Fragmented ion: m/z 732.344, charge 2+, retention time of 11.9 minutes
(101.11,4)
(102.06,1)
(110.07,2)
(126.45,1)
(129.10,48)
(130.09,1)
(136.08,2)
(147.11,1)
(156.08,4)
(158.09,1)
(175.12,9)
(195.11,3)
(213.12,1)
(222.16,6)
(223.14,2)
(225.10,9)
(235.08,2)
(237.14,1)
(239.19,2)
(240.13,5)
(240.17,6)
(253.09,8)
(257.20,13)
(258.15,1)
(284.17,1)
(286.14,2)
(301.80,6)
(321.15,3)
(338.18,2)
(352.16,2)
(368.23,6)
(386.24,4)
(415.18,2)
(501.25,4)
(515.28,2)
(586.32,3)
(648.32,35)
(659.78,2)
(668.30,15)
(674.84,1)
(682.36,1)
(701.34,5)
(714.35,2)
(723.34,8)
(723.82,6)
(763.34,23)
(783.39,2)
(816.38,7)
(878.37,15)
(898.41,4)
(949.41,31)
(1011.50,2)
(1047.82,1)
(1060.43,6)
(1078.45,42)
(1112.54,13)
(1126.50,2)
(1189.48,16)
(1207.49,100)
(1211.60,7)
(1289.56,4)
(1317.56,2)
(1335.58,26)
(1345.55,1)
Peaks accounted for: 175.12 [y1+]; 338.18 [y2+]; 501.25 [y3+]; 648.32 [y4+]; 763.34 [y5+]; 878.37 [y6+]; 949.41 [y7+]; 1078.45 [y8+]; 1207.49 [y9+]; 1335.58 [y10+]; 668.30 [y10++]; 257.20 [b2+]; 386.24 [b3+]; 515.28 [b4+]; 586.32 [b5+]; 701.34 [b6+]; 816.38 [b7+]; 1126.50 [b9+]; 1289.56 [b10+]; 158.09 [y1-NH3+]; 321.15 [y2-NH3+]; 1060.43 [y8-H2O+]; 1189.48 [y9-H2O+]; 1317.56 [y10-H2O+]; 659.78 [y10-NH3++]; 239.19 [b2-H2O+]; 240.17 [b2-NH3+]; 368.23 [b3-H2O+]; 723.34 [precursor-H2O++]; 723.82 [precursor-NH3++]; 240.13 [int KE-H2O]; 258.15 [int KE]; 102.06 [E immonium]; 136.08 [Y immonium]
ID: KKEEADDFYYR
Confidence in the match: 99%
Mods: none; Chemical formula: C66H94N16O22; Matched intensity: 74%; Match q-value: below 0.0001; Protein: Mannosyl-oligosaccharide glucosidase (SMACR_02453, A0A8S8ZVH8)

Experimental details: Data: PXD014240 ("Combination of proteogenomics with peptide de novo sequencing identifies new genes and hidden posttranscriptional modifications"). The biological source of the sample is Sordaria macrospora. Protein cleavage by trypsin.